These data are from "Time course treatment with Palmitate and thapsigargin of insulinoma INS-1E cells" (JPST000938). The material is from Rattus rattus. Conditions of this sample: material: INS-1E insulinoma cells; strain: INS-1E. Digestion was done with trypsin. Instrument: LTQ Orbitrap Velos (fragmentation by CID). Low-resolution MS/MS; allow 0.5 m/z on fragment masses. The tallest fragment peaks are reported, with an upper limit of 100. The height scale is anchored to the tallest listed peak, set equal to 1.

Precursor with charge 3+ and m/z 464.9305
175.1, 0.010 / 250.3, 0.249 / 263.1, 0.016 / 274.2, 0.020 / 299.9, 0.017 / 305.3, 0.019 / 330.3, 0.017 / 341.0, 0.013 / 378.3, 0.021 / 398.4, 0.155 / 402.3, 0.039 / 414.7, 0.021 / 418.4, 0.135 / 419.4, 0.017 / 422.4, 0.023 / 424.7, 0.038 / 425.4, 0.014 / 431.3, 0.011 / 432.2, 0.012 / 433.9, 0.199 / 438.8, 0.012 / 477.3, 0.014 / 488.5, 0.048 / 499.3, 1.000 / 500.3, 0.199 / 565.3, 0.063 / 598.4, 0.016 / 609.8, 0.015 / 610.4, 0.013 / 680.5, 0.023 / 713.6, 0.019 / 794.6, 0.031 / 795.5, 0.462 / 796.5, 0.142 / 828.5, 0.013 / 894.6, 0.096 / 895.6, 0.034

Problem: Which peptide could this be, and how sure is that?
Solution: [+304.2054]-LFDDVPQVR
Conf.: 99%
Other candidates: none

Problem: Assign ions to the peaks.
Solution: 499.3 is y(4); 795.5 is b(4); 250.3 is y(4)²⁺; 500.3 is y(4) M+1; 398.4 is b(4)²⁺; 796.5 is b(4) M+1; 418.4 is b(1); 894.6 is b(5); 565.3 is b(2); 488.5 is y(8)²⁺; 402.3 is y(3); 895.6 is b(5) M+1; 680.5 is b(3); 414.7 is y(7)²⁺; 419.4 is b(1) M+1; 598.4 is y(5); 828.5 is y(7)

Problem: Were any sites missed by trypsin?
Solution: It has none.

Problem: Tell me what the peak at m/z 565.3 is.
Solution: The ion b(2) gives the peak at m/z 565.3; it corresponds to the first 2 residues (LF), charge 1+.

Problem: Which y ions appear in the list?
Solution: y3, y4, y5, y7 and y8.